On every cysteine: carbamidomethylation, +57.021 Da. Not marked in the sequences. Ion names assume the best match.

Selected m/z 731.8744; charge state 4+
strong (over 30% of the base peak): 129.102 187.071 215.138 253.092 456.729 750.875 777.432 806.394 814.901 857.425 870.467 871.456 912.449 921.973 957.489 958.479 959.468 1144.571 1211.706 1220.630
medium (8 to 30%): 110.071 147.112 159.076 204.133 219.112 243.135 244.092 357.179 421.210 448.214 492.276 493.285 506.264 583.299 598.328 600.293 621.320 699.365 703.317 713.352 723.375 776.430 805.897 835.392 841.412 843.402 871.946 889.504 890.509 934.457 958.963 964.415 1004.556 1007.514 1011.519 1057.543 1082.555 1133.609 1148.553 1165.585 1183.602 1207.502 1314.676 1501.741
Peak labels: 147.112 y1 | 204.133 y2 | 600.293 y5 | 699.365 y6 | 857.425 y8 | 958.479 y9 | 1057.543 y10 | 1144.571 y11 | 1314.676 y13 | 750.875 y15(2+) | 814.901 y16(2+) | 871.456 y17(2+) | 921.973 y18(2+) | 957.489 y19(2+) | 598.328 b5 | 713.352 b6 | 357.179 b6(2+) | 841.412 b7 | 421.210 b7(2+) | 912.449 b8 | 456.729 b8(2+) | 1011.519 b9 | 506.264 b9(2+) | 1082.555 b10 | 1183.602 b11 | 805.897 b15(2+) | 129.102 y1-H2O | 806.394 y16-NH3(2+) | 448.214 b8-NH3(2+) | 1165.585 b11-H2O | 583.299 b11-H2O(2+) | 159.076 internal-TG | 187.071 internal-GE | 215.138 internal-TL | 244.092 internal-DQ | 110.071 imm. H
Match: KQQNVDQAVATLQGEGLSVTGTVCHVGK
Conf.: near certain
PTMs: only the fixed ones | Molecular formula: C122H206N38O43S | Theoretical neutral mass: 2923.4822 Da | Matched intensity: 61% | Observed mass: 2923.468 Da

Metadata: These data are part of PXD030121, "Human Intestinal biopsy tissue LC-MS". The sample material stems from Homo sapiens. The sample: material: colon biopsy tissue; clinical group: severe ulcerative colitis; treatment: none (no infliximab history). Peptides were produced with trypsin as the protease. Peptides were fragmented with HCD and the spectra were recorded on Orbitrap Exploris 480.